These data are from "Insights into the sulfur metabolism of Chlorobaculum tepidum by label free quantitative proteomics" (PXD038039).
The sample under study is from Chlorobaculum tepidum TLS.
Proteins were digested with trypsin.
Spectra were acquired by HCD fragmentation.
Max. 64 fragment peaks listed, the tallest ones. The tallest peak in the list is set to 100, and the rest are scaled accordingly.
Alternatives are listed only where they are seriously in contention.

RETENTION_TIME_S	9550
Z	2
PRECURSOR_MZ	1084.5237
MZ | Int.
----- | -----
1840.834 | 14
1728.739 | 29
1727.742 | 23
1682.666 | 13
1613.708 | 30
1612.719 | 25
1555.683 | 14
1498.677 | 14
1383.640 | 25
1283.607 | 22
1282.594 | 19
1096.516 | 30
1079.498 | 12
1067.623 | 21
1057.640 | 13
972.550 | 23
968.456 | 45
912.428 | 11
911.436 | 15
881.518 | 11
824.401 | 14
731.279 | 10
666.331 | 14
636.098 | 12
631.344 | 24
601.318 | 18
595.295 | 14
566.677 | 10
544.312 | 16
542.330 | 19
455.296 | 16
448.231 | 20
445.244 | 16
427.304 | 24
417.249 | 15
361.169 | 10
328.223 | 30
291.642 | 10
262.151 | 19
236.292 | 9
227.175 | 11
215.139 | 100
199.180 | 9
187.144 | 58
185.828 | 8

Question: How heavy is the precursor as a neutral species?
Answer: 2167.033 Da; that is (m/z − 1.00728) times 2.

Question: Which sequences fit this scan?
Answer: TLLLDGGDTWQGSGTAFWSR - 0.99

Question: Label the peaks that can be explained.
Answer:
* 187.144 = a2
* 199.180 = int(LL-28)
* 215.139 = b2
* 227.175 = int(LL)
* 262.151 = y2
* 328.223 = b3
* 448.231 = y3
* 595.295 = y4
* 666.331 = y5
* 824.401 = y7
* 911.436 = y8
* 968.456 = y9
* 1079.498 = y10-17
* 1096.516 = y10
* 1282.594 = y11
* 1283.607 = y11 isotope
* 1383.640 = y12
* 1498.677 = y13
* 1555.683 = y14
* 1612.719 = y15
* 1727.742 = y16
* 1728.739 = y16 isotope
* 1840.834 = y17

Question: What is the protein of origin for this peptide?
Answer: Sulfur oxidation protein SoxB (soxB, Q8KDM5), residues 169 to 188.

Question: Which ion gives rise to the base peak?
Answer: The peak at m/z 215.139 comes from b2, that is, the first 2 residues (TL), charge 1+.

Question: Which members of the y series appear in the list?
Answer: y2, y3, y4, y5, y7, y8, y9, y10, y11, y12, y13, y14, y15, y16 and y17.

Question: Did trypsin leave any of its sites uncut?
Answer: No missed cleavages.